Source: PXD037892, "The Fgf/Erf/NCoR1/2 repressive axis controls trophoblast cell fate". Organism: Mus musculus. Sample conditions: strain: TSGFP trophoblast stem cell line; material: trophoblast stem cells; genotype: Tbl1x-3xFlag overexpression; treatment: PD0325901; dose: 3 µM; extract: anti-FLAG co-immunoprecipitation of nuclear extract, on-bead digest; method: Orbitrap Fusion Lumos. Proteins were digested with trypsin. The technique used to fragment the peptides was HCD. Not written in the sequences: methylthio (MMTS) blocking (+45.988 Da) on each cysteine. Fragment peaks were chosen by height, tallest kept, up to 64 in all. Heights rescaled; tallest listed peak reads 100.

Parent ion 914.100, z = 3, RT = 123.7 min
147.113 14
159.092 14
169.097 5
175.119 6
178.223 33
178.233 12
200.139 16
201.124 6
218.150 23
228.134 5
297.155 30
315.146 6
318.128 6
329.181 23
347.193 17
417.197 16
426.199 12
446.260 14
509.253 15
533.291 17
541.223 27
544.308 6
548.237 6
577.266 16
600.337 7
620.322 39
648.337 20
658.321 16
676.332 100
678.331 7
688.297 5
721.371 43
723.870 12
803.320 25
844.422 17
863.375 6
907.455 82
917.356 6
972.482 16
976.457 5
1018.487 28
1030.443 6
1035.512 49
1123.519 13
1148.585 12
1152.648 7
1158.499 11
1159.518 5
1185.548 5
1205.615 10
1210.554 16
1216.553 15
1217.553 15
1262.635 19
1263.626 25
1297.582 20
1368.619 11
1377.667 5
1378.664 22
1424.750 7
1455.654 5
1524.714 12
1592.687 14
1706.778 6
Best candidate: KMTSEVPAQEDFDGGIQWTSSVEAK (very strong, 99%)
Molecular formula: C118H182N30O43S
Matched intensity: 74%
Cleavages seen: 18 of 24
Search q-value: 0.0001
Protein: Probable ATP-dependent RNA helicase DDX52 (Ddx52, Q8K301)
Position in protein: 92-116
Organism: Mus musculus
Measured neutral mass: 2739.278 Da
Stretches of unproven order: K1-E5, P7-A8, E10-D11
Annotated peaks:
| m/z | ion |
|---|---|
| 676.332 | b6 |
| 907.455 | y8 |
| 1035.512 | y9 |
| 721.371 | y7 |
| 620.322 | y6 |
| 297.155 | int PAQ |
| 1018.487 | y9-NH3 |
| 541.223 | int PAQED |
| 218.150 | y2 |
| 329.181 | y3-H2O |
| 1297.582 | b24²⁺ |
| 648.337 | a6 |
| 1262.635 | y12 |
| 533.291 | y5 |
| 347.193 | y3 |
| 844.422 | b8 |
| 417.197 | int TSEV |
| 972.482 | b9 |
| 200.139 | y2-H2O |
| 658.321 | b6-H2O |
| 577.266 | b5 |
| 1217.553 | b11 iso1 |
| 1216.553 | b11 |
| 509.253 | y9-H2O²⁺ |
| 1592.687 | b15 |
| 147.113 | y1 |
| 159.092 | Imm-W |
| 446.260 | y4 |
| 426.199 | int PAQE |
| 1148.585 | y10 |
| 1205.615 | y11 |
| 201.124 | y2-NH3 |
| 318.128 | int TSE |
| 315.146 | int QW |
| 228.134 | int GGI |
| 1377.667 | y13 |
| 169.097 | int PA |
| 688.297 | int PAQEDF |